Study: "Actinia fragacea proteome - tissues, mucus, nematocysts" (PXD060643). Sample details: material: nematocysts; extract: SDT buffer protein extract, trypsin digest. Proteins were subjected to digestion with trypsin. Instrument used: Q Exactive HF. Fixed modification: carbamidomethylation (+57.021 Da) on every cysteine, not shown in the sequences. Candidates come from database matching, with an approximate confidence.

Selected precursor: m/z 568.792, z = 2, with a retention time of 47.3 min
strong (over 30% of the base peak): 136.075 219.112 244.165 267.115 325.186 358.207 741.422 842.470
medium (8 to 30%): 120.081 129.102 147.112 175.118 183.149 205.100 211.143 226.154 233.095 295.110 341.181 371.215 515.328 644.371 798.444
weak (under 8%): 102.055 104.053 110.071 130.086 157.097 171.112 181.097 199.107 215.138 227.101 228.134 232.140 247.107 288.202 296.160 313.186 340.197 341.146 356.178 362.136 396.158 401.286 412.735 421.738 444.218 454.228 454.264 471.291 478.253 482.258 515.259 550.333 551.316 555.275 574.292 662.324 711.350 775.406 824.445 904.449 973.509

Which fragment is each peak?
175.118 y1, 288.202 y2, 401.286 y3, 515.328 y4, 644.371 y5, 741.422 y6, 371.215 y6++, 842.470 y7, 421.738 y7++, 973.509 y8, 295.110 b2, 396.158 b3, 412.735 y7-H2O++, 478.253 y8-H2O++, 267.115 a2, 341.146 internal PEN, 454.228 internal PENL, 102.055 immonium E, 104.053 immonium M, 136.075 immonium Y

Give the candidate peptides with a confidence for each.
YMTPENLIR [secure, 99%]